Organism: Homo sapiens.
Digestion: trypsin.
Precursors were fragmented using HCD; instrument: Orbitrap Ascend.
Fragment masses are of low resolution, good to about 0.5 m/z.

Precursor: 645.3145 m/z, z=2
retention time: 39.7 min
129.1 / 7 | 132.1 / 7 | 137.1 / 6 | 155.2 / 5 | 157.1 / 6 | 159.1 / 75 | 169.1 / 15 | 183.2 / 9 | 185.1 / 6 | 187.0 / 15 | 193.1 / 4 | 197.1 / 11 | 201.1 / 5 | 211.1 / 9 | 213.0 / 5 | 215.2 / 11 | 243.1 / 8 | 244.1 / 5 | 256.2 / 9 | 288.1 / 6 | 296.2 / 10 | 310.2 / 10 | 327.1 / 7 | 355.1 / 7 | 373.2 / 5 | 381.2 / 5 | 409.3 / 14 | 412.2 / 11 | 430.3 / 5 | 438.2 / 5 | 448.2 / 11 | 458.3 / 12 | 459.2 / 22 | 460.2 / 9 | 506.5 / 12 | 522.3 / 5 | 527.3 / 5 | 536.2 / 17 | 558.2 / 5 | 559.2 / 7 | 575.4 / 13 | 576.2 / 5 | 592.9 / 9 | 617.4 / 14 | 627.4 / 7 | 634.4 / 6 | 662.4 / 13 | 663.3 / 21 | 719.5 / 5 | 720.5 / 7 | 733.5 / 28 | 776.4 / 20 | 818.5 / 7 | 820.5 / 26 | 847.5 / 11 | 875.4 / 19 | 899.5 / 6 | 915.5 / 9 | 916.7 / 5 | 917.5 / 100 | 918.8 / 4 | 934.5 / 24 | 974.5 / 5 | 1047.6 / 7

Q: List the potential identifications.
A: EGWPSSAYGVTK[+8.0142]
Confidence in the match: 99%

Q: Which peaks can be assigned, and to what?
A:
m/z 155.2: y_1
m/z 256.2: y_2
m/z 412.2: y_4
m/z 575.4: y_5
m/z 733.5: y_7
m/z 820.5: y_8
m/z 917.5: y_9
m/z 187.0: b_2
m/z 373.2: b_3
m/z 137.1: y_1-H2O
m/z 558.2: y_5-NH3
m/z 899.5: y_9-H2O
m/z 169.1: b_2-H2O
m/z 355.1: b_3-H2O
m/z 576.2: y_5 13C

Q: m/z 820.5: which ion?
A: m/z 820.5 is assigned as y_8, that is, the last 8 residues (SSAYGVTK), charge 1+.

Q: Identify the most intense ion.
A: The signal at m/z 917.5 is annotated y_9: the last 9 residues (PSSAYGVTK), charge 1+.